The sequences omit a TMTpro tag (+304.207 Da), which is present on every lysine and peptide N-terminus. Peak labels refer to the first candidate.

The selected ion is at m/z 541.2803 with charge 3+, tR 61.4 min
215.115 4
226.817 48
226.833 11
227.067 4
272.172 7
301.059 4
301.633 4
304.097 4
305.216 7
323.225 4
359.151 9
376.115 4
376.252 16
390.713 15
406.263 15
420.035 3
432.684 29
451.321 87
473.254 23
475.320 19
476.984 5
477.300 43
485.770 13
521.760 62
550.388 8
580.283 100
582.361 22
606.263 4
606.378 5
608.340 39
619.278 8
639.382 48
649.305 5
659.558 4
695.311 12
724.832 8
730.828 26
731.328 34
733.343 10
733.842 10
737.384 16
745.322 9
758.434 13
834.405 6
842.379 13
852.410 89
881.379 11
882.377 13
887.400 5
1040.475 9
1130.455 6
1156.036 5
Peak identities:
451.321,y1
582.361,y2
639.382,y3
406.263,b1
477.300,b2
608.340,b3
737.384,b4
852.410,b5
1040.475,b7
834.405,b5-H2O
304.097,int DMG
376.115,int MED
305.216,intact tag
Best hit: TAMEDMGMK 99%
Molecular formula: C55[13C]14H118N12[15N]4O21S3
Explained intensity: 40%
Cleavages seen: 8 of 8
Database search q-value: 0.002
Protein match: Branched-chain amino acid transport system substrate-binding protein (livJ, Q6MGQ1)
Organism: Bdellovibrio bacteriovorus
Neutral mass: 1620.819 Da
Order not shown by the fragments: none

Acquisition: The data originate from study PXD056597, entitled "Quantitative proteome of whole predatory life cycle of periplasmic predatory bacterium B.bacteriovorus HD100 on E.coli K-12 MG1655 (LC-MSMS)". The sample material stems from Bdellovibrio bacteriovorus HD100. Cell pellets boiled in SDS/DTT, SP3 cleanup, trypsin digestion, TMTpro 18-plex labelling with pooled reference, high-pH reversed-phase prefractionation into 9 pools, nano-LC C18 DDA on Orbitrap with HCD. Conditions of this sample: strain: HD100 and K-12 MG1655; material: cell pellet; genotype: wild type; medium: Ca/HEPES buffer. Cleavage enzyme: trypsin. These spectra were measured on Orbitrap Fusion Lumos.